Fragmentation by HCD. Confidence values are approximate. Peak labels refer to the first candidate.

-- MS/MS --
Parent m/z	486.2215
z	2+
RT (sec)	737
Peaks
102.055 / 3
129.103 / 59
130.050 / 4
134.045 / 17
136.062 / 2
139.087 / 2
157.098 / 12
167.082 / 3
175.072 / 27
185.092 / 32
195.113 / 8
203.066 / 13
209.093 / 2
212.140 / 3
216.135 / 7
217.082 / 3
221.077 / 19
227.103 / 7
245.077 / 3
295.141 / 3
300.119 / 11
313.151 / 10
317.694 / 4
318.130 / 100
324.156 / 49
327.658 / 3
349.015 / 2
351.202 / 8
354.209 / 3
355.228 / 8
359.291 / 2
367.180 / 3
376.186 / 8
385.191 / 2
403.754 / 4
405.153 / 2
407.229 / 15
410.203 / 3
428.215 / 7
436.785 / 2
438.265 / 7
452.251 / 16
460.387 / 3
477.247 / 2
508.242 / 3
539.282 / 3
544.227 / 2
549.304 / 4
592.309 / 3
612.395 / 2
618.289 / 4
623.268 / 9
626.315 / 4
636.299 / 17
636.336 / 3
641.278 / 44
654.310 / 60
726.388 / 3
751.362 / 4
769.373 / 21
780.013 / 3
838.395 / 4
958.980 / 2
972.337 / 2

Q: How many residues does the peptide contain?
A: The peptide has 9 residues.

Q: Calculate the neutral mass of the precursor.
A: In daltons, 970.428, from (m/z − 1.00728) × 2.

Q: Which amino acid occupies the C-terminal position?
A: Aspartate (D)

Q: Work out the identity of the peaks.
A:
* 102.06 = imm(E)
* 134.05 = y1
* 157.10 = internal PS-CO
* 167.08 = internal PS-H2O
* 175.07 = a2
* 185.09 = internal PS
* 195.11 = internal PP
* 203.07 = b2
* 209.09 = internal PE-H2O
* 216.14 = internal SK
* 221.08 = y2
* 227.10 = internal PE
* 300.12 = y3-H2O
* 313.15 = b3-H2O
* 318.13 = y3
* 324.16 = internal PPE
* 327.66 = b6^2
* 367.18 = b7-H2O^2
* 376.19 = b7^2
* 385.19 = y7^2
* 410.20 = b4-H2O
* 428.22 = b4
* 452.25 = internal KPPE
* 508.24 = b5-NH3
* 544.23 = y5
* 623.27 = y6-H2O
* 626.32 = a6
* 636.30 = b6-H2O
* 641.28 = y6
* 654.31 = b6
* 751.36 = b7
* 769.37 = y7
* 838.40 = b8

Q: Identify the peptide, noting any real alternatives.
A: DSKPPEPSD
How sure: confident, 99%